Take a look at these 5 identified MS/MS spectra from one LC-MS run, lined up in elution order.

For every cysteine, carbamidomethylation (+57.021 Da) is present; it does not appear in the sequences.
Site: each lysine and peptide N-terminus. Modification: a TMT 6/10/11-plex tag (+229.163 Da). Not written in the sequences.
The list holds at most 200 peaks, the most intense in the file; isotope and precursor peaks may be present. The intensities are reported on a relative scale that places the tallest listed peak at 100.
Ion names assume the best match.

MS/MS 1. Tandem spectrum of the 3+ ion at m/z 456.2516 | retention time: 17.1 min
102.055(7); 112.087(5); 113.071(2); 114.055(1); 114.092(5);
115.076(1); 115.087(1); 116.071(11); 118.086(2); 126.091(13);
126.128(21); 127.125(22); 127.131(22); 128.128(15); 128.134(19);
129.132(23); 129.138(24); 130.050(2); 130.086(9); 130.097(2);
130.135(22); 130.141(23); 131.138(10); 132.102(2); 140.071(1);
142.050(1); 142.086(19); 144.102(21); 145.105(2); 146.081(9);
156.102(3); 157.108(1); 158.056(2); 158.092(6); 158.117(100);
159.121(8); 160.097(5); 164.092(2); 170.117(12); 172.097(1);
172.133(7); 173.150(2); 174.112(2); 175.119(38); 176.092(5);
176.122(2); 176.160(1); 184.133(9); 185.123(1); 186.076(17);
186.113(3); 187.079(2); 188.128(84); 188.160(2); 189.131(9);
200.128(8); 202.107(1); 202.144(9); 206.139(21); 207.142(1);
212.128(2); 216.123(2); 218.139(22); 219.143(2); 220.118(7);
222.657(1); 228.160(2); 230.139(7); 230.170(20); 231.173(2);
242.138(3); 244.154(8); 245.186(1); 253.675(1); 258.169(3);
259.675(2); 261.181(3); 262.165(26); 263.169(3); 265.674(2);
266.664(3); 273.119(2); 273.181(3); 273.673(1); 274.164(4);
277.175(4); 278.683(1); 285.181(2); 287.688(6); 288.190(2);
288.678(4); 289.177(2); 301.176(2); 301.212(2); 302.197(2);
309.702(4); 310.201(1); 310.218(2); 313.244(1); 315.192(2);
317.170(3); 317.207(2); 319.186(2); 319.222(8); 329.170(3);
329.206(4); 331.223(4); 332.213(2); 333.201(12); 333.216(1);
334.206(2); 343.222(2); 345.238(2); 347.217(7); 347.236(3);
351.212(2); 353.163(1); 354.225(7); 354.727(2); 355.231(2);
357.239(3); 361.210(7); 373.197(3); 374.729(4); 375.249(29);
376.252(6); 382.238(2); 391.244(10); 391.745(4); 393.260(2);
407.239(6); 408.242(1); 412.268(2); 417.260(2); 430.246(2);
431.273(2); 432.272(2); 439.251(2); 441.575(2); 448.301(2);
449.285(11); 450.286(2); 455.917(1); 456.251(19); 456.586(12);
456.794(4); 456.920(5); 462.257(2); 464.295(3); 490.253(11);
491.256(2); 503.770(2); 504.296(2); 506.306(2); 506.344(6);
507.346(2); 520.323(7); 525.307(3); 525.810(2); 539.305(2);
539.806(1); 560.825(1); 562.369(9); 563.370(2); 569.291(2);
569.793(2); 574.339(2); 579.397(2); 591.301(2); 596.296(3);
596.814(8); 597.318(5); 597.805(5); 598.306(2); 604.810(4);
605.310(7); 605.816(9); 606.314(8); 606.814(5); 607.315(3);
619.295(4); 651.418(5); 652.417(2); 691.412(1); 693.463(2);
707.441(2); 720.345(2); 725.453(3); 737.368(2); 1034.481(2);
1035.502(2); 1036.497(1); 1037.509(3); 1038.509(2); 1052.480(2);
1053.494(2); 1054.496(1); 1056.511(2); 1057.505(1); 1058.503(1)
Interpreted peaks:
- 175.119: y1
- 374.729: y4++
- 439.251: y5++
- 503.770: y6++
- 361.210: b1
- 490.253: b2
- 619.295: b3
- 720.345: b4
- 539.305: b5++
- 596.814: b6++
- 157.108: y1-H2O
- 158.092: y1-NH3
- 273.119: y2-NH3
- 430.246: y5-H2O++
- 462.257: a2
- 591.301: a3
- 456.251: precursor+++
- 102.055: Imm-E
- 112.087: Imm-R-NH3
- 230.170: intact tag
- 126.128: reporter ion
- 127.125: reporter ion
- 127.131: reporter ion
- 128.128: reporter ion
- 128.134: reporter ion
- 129.132: reporter ion
- 129.138: reporter ion
- 130.135: reporter ion
- 130.141: reporter ion
- 131.138: reporter ion
- 176.122: y1 isotope
- 231.173: intact tag isotope
- 456.586: precursor+++ isotope
- 456.920: precursor+++ 2nd isotope
- 491.256: b2 isotope
- 539.806: b5++ isotope
- 597.318: b6++ isotope
Top hit: MEETKDR (0.90)
Modifications: only the fixed ones; Formula: C51[13C]8H101N13[15N]2O19S; Protein's organism: Mus musculus

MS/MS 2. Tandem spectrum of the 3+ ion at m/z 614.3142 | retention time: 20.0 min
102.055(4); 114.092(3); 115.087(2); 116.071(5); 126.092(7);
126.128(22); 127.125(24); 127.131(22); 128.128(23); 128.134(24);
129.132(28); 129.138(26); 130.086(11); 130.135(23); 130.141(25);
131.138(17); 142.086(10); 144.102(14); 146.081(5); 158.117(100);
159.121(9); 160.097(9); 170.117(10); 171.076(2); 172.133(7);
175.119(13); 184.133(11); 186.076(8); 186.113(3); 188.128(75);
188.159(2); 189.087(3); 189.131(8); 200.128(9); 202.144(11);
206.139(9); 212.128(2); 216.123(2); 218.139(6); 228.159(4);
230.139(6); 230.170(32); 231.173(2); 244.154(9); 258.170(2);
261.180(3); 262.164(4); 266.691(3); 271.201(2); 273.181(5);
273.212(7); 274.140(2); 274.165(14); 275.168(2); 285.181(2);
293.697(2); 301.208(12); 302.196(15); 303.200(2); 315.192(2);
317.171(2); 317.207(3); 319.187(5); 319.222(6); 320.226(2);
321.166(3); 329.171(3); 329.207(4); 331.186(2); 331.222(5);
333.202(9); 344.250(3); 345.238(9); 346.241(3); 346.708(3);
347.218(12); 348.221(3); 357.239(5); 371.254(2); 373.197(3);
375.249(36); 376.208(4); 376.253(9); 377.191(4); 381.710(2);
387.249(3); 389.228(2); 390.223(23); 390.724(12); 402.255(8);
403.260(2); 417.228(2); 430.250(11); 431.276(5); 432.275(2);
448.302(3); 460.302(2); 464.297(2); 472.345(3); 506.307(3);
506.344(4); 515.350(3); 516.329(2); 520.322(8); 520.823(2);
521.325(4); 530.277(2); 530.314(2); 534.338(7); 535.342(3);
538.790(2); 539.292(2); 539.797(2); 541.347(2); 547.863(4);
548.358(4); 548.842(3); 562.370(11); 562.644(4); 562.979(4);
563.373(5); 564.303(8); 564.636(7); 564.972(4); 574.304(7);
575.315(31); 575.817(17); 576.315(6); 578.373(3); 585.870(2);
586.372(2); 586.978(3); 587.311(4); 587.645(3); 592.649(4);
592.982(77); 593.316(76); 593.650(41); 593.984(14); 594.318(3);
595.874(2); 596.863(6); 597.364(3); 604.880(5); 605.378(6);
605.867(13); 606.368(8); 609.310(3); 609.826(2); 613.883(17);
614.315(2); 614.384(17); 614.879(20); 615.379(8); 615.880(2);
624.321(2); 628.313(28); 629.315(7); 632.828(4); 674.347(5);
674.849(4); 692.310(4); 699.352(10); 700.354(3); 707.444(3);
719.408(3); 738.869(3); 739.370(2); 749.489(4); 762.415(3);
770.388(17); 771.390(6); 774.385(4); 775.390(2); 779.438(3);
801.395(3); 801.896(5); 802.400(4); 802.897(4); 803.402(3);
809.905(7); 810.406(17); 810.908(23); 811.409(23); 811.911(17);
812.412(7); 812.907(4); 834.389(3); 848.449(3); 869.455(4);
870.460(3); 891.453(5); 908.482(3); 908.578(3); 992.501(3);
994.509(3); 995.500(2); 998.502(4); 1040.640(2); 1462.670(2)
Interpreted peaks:
- 175.119: y1
- 266.691: y2++
- 346.708: y3++
- 779.438: y4
- 390.223: y4++
- 908.482: y5
- 575.315: y8++
- 632.828: y9++
- 301.208: b1
- 430.250: b2
- 692.310: b4
- 834.389: b6
- 515.350: y2-NH3
- 762.415: y4-NH3
- 381.710: y4-NH3++
- 891.453: y5-NH3
- 624.321: y9-NH3++
- 628.313: b4-CH4SO
- 699.352: b5-CH4SO
- 770.388: b6-CH4SO
- 869.455: b7-CH4SO
- 998.502: b8-CH4SO
- 273.212: a1
- 402.255: a2
- 592.982: precursor-CH4SO+++
- 614.315: precursor+++
- 102.055: Imm-E
- 230.170: intact tag
- 126.128: reporter ion
- 127.125: reporter ion
- 127.131: reporter ion
- 128.128: reporter ion
- 128.134: reporter ion
- 129.132: reporter ion
- 129.138: reporter ion
- 130.135: reporter ion
- 130.141: reporter ion
- 131.138: reporter ion
- 231.173: intact tag isotope
- 390.724: y4++ isotope
- 403.260: a2 isotope
- 575.817: y8++ isotope
- 576.315: y8++ 2nd isotope
- 593.316: precursor-CH4SO+++ isotope
- 593.650: precursor-CH4SO+++ 2nd isotope
- 593.984: precursor-CH4SO+++ 3rd isotope
- 629.315: b4-CH4SO isotope
- 700.354: b5-CH4SO isotope
- 771.390: b6-CH4SO isotope
- 870.460: b7-CH4SO isotope
Top hit: AEM(ox)DAAVESCKR (0.90)
Modifications: oxidation on M3; Formula: C69[13C]8H131N19[15N]2O26S2; Protein's organism: Mus musculus

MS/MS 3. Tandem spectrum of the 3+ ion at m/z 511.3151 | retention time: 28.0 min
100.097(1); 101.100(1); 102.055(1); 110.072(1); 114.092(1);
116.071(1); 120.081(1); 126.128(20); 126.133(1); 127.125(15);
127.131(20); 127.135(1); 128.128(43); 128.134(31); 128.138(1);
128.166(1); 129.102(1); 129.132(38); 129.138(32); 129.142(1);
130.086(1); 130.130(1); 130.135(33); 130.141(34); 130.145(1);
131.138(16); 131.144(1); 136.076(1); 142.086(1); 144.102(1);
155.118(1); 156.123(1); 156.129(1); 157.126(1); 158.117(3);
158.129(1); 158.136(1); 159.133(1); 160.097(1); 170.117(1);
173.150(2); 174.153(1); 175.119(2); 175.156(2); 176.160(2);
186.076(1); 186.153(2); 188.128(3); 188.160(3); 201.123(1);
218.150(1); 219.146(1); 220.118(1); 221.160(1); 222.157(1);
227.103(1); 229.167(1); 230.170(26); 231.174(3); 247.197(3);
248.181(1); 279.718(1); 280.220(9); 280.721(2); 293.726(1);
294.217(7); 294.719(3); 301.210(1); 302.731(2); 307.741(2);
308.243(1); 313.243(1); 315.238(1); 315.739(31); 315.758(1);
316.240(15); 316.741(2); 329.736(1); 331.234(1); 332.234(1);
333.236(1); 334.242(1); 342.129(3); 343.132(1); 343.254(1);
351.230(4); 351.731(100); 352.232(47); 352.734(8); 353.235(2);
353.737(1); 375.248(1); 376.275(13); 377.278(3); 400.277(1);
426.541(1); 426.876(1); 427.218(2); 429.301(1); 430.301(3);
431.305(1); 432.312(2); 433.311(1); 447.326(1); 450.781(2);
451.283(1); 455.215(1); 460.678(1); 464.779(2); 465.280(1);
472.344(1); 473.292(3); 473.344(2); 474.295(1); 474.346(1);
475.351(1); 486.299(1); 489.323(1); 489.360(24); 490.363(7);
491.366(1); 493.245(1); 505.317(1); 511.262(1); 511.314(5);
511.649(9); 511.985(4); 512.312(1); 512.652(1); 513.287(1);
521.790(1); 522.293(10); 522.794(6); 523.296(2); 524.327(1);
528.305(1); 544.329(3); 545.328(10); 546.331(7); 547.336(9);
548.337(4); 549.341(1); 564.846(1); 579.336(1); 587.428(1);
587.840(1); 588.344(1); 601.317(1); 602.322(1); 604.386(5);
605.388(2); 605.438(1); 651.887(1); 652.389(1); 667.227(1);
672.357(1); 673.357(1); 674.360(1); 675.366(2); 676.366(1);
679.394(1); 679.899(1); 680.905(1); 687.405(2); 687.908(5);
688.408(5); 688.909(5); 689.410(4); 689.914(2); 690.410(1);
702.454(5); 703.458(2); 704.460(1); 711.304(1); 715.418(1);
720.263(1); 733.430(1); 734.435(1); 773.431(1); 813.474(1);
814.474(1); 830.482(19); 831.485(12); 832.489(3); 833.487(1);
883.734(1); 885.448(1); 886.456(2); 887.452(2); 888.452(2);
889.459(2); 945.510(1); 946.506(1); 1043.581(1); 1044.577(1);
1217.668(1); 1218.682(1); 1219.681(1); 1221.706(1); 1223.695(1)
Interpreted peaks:
- 376.275: y1
- 489.360: y2
- 604.386: y3
- 733.430: y4
- 830.482: y5
- 945.510: y6
- 587.428: b1
- 294.217: b1++
- 702.454: b2
- 351.731: b2++
- 464.779: b4++
- 1043.581: b5
- 522.293: b5++
- 715.418: y4-H2O
- 513.287: b5-H2O++
- 511.314: precursor+++
- 227.103: internal-PE
- 342.129: internal-DPE
- 455.215: internal-PEDI
- 102.055: Imm-E
- 230.170: intact tag
- 126.128: reporter ion
- 126.133: reporter ion
- 127.125: reporter ion
- 127.131: reporter ion
- 127.135: reporter ion
- 128.128: reporter ion
- 128.134: reporter ion
- 128.138: reporter ion
- 129.132: reporter ion
- 129.138: reporter ion
- 129.142: reporter ion
- 130.130: reporter ion
- 130.135: reporter ion
- 130.141: reporter ion
- 130.145: reporter ion
- 131.138: reporter ion
- 131.144: reporter ion
- 231.174: intact tag isotope
- 294.719: b1++ isotope
- 343.132: internal-DPE isotope
- 352.232: b2++ isotope
- 352.734: b2++ 2nd isotope
- 353.235: b2++ 3rd isotope
- 377.278: y1 isotope
- 465.280: b4++ isotope
- 490.363: y2 isotope
- 491.366: y2 2nd isotope
- 522.794: b5++ isotope
- 523.296: b5++ 2nd isotope
- 605.388: y3 isotope
- 703.458: b2 isotope
- 704.460: b2 2nd isotope
- 734.435: y4 isotope
- 831.485: y5 isotope
- 832.489: y5 2nd isotope
- 833.487: y5 3rd isotope
- 946.506: y6 isotope
- 1044.577: b5 isotope
Top hit: KDPEDIK (0.99)
Modifications: only the fixed ones; Formula: C60[13C]12H121N12[15N]3O20; Protein's organism: Mus musculus

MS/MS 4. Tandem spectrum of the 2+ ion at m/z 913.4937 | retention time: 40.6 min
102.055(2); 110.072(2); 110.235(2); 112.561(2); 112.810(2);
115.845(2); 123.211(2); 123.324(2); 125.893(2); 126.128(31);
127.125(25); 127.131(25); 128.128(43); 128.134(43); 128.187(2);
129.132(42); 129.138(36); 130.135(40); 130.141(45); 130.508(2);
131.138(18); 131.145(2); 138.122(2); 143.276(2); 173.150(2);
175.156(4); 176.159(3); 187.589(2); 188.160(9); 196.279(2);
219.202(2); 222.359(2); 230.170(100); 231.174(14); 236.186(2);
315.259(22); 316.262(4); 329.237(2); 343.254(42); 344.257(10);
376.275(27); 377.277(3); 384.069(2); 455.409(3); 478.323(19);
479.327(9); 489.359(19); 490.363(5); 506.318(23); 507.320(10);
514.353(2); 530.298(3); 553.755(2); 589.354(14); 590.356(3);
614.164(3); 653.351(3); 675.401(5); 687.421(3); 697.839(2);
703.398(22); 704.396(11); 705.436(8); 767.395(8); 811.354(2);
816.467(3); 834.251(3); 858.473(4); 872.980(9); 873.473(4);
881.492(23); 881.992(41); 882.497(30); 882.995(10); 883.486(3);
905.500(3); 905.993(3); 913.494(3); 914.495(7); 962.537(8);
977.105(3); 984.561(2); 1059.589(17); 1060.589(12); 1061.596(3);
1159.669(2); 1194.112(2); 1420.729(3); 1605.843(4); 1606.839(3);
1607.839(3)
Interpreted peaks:
- 376.275: y1
- 489.359: y2
- 705.436: y4
- 962.537: y7
- 1059.589: y8
- 530.298: y8++
- 343.254: b1
- 506.318: b2
- 653.351: b3
- 767.395: b4
- 687.421: y4-H2O
- 816.467: y5-H2O
- 589.354: b3-CH4SO
- 703.398: b4-CH4SO
- 315.259: a1
- 478.323: a2
- 881.492: precursor-CH4SO++
- 913.494: precursor++
- 102.055: Imm-E
- 230.170: intact tag
- 126.128: reporter ion
- 127.125: reporter ion
- 127.131: reporter ion
- 128.128: reporter ion
- 128.134: reporter ion
- 129.132: reporter ion
- 129.138: reporter ion
- 130.135: reporter ion
- 130.141: reporter ion
- 131.138: reporter ion
- 131.145: reporter ion
- 231.174: intact tag isotope
- 316.262: a1 isotope
- 344.257: b1 isotope
- 377.277: y1 isotope
- 479.327: a2 isotope
- 490.363: y2 isotope
- 507.320: b2 isotope
- 590.356: b3-CH4SO isotope
- 704.396: b4-CH4SO isotope
- 881.992: precursor-CH4SO++ isotope
- 882.497: precursor-CH4SO++ 2nd isotope
- 882.995: precursor-CH4SO++ 3rd isotope
- 1060.589: y8 isotope
- 1061.596: y8 2nd isotope
Top hit: LYM(ox)NPGAESELK (0.99)
Modifications: oxidation on M3; Formula: C75[13C]8H134N16[15N]2O25S; Protein's organism: Mus musculus

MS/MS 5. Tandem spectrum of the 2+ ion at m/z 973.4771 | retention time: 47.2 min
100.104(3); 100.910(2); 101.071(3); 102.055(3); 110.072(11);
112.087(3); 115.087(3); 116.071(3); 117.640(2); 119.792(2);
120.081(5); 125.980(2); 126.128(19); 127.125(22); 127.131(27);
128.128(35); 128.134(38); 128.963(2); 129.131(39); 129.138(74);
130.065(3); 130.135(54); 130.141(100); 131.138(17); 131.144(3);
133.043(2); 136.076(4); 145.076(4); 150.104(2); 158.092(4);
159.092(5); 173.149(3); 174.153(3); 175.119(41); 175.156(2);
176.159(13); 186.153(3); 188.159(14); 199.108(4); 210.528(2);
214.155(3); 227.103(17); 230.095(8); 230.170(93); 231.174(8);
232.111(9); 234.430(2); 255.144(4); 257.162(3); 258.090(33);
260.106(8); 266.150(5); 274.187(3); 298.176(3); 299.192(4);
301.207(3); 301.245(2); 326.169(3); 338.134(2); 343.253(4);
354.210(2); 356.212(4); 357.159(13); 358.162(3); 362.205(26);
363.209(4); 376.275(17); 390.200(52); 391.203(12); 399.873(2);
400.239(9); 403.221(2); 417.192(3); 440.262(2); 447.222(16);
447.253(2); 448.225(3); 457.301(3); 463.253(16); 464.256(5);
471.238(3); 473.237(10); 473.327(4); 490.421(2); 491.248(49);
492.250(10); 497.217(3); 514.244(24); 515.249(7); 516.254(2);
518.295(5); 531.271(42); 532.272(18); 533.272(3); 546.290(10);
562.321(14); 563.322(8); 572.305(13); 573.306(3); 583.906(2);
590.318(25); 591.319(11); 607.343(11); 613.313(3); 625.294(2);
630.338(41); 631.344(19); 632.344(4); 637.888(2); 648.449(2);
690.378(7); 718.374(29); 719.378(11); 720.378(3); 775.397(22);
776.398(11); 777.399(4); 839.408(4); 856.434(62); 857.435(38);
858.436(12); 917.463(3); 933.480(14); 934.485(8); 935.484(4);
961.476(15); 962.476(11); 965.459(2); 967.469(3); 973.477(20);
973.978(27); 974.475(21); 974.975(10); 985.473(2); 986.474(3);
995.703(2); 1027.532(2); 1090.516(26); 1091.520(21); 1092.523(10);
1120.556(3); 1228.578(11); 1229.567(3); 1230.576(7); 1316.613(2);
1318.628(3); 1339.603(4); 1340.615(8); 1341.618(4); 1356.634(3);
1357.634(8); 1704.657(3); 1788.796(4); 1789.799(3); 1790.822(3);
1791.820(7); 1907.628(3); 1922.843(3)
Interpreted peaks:
- 175.119: y1
- 274.187: y2
- 531.271: y4
- 630.338: y5
- 856.434: y7
- 985.473: y8
- 1228.578: y10
- 1356.634: y11
- 390.200: b1
- 491.248: b2
- 590.318: b3
- 718.374: b4
- 775.397: b5
- 961.476: b6
- 1090.516: b7
- 1316.613: b9
- 158.092: y1-NH3
- 257.162: y2-NH3
- 417.192: y3-NH3
- 514.244: y4-NH3
- 613.313: y5-NH3
- 839.408: y7-NH3
- 967.469: y8-H2O
- 1339.603: y11-NH3
- 473.237: b2-H2O
- 572.305: b3-H2O
- 362.205: a1
- 463.253: a2
- 562.321: a3
- 690.378: a4
- 933.480: a6
- 973.477: precursor++
- 199.108: internal-EP-CO
- 227.103: internal-EP
- 230.095: internal-PC-CO
- 232.111: internal-CV-CO
- 258.090: internal-PC
- 260.106: internal-CV
- 326.169: internal-PEV
- 357.159: internal-VPC
- 471.238: internal-VQGW
- 101.071: Imm-Q
- 102.055: Imm-E
- 112.087: Imm-R-NH3
- 133.043: Imm-C(cam)
- 159.092: Imm-W
- 230.170: intact tag
- 126.128: reporter ion
- 127.125: reporter ion
- 127.131: reporter ion
- 128.128: reporter ion
- 128.134: reporter ion
- 129.131: reporter ion
- 129.138: reporter ion
- 130.135: reporter ion
- 130.141: reporter ion
- 131.138: reporter ion
- 131.144: reporter ion
- 231.174: intact tag isotope
- 358.162: internal-VPC isotope
- 363.209: a1 isotope
- 391.203: b1 isotope
- 464.256: a2 isotope
- 492.250: b2 isotope
- 515.249: y4-NH3 isotope
- 516.254: y4-NH3 2nd isotope
- 532.272: y4 isotope
- 533.272: y4 2nd isotope
- 563.322: a3 isotope
- 573.306: b3-H2O isotope
- 591.319: b3 isotope
- 631.344: y5 isotope
- 632.344: y5 2nd isotope
- 719.378: b4 isotope
- 720.378: b4 2nd isotope
- 776.398: b5 isotope
- 777.399: b5 2nd isotope
- 857.435: y7 isotope
- 858.436: y7 2nd isotope
- 934.485: a6 isotope
- 935.484: a6 2nd isotope
- 962.476: b6 isotope
- 973.978: precursor++ isotope
- 974.475: precursor++ 2nd isotope
- 974.975: precursor++ 3rd isotope
- 986.474: y8 isotope
- 1091.520: b7 isotope
- 1092.523: b7 2nd isotope
Top hit: CTVQGWEPEVPCVR (0.99)
Modifications: only the fixed ones; Formula: C81[13C]4H133N22[15N]O25S2; Protein's organism: Mus musculus

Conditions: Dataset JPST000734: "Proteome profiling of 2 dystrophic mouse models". The material is from Mus musculus. The protease used was trypsin. Note that the data were acquired on Q Exactive with HCD fragmentation.